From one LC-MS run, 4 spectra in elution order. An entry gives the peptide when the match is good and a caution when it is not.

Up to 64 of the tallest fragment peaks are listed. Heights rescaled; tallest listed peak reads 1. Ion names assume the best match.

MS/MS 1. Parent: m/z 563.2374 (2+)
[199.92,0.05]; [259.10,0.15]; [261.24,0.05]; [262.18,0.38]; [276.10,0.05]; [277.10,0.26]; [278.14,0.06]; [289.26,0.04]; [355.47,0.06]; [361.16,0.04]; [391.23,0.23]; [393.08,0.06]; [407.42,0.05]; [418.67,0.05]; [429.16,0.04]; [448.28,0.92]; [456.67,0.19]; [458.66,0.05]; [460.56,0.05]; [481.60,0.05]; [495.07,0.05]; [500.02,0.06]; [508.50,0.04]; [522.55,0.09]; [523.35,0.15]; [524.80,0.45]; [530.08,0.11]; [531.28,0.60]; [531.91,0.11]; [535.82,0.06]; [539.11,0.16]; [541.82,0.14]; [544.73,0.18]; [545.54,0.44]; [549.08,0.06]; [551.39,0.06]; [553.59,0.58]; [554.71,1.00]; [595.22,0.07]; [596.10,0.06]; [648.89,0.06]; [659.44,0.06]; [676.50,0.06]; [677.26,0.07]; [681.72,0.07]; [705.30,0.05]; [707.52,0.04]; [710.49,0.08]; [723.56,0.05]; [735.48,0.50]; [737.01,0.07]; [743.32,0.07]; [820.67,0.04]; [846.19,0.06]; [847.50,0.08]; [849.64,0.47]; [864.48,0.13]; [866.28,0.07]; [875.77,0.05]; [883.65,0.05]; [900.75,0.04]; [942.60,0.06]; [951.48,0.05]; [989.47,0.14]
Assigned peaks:
259.10 → b2-H2O
262.18 → y2
277.10 → b2
391.23 → b3 or y3
448.28 → y4
554.71 → precursor-H2O(2+)
735.48 → y6
847.50 → b7-NH3
849.64 → y7
864.48 → b7
951.48 → b8
Putative peptide: M[+15.9949]ENC[+71.0371]LGESR
Posterior probability: 90%

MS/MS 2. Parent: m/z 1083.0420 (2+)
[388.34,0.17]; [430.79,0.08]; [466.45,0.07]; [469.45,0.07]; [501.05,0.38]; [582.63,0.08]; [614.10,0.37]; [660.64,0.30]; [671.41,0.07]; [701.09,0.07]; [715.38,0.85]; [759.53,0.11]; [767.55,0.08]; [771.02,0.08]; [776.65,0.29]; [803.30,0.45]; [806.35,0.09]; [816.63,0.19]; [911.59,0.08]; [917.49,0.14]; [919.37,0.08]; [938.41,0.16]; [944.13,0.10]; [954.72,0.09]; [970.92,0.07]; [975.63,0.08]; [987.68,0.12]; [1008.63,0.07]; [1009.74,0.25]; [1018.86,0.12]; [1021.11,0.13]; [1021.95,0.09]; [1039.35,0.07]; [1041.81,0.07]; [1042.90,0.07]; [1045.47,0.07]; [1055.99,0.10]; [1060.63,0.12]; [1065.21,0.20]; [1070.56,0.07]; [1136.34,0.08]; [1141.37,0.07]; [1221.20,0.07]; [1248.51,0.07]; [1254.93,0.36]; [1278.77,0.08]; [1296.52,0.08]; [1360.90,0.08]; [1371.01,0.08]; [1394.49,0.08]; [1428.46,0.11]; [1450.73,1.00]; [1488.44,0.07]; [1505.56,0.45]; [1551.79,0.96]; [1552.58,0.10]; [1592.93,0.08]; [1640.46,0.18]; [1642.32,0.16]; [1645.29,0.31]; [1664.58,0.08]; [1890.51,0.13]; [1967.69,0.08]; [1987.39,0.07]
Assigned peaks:
388.34 → b3
501.05 → b4
614.10 → b5
660.64 → y6
715.38 → b6
759.53 → y7
767.55 → y14-H2O(2+)
776.65 → y14(2+)
816.63 → y8
911.59 → b8
917.49 → y9
1009.74 → y18-H2O(2+)
1018.86 → y18(2+)
1248.51 → b10
1254.93 → y11
1450.73 → y13
1505.56 → b13
1551.79 → y14
1592.93 → b14
1664.58 → y15
Putative peptide: [+42.0106]-SEEIITPVYC[+71.0371]TGVSAQVQK
Posterior probability: 90%

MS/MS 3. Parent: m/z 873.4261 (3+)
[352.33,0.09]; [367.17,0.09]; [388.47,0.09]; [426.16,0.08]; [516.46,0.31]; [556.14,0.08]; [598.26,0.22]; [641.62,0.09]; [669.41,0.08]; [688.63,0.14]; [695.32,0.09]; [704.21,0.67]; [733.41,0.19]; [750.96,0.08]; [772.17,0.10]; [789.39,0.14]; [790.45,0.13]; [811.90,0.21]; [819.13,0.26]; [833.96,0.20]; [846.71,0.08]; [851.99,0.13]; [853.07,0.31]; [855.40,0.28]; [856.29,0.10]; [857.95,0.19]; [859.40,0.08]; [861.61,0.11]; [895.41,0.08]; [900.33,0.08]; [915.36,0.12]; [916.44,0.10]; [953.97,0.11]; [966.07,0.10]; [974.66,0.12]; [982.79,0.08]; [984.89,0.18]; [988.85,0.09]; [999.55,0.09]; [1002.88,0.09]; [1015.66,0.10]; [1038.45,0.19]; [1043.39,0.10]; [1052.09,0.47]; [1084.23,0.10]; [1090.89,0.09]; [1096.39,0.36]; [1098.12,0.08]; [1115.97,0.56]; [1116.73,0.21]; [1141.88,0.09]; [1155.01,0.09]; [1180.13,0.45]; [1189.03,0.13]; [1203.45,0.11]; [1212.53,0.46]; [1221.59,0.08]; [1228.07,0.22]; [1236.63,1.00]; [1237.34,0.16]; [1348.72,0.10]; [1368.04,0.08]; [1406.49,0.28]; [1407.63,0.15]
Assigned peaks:
388.47 → y3
426.16 → b7(2+)
516.46 → y4
704.21 → y11(2+)
789.39 → y6
819.13 → y13(2+)
833.96 → b14(2+)
915.36 → b15(2+)
966.07 → y15(2+)
1002.88 → b16(2+)
1015.66 → y16(2+)
1052.09 → b17(2+)
1115.97 → b18(2+)
1180.13 → b19(2+)
1203.45 → y19(2+)
1212.53 → b10
1236.63 → b20(2+)
1406.49 → y11
1407.63 → y11 M+1
Putative peptide: RGFEVVYMTEPIDEYC[+71.0371]VQQLK
Posterior probability: 90%

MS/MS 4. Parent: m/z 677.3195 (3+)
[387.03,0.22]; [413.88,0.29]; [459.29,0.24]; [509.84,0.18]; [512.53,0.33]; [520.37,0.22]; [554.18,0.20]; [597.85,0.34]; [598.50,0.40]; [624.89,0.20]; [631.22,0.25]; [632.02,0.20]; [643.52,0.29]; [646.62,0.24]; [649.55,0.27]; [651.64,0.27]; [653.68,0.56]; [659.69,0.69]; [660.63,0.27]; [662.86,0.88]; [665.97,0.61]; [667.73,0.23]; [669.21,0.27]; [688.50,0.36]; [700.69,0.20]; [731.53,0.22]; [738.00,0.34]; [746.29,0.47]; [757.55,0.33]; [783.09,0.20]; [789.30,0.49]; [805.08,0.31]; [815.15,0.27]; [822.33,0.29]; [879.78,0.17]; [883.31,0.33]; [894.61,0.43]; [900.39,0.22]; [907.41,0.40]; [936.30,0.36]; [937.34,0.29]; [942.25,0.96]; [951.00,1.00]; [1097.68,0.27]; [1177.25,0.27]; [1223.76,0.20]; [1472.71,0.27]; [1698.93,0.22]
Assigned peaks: -
Putative peptide: no confident match

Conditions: The sample derives from Homo sapiens. Protease used: trypsin. Acquired on LTQ Orbitrap with CID. MS2 resolution: low (0.5 m/z tolerance).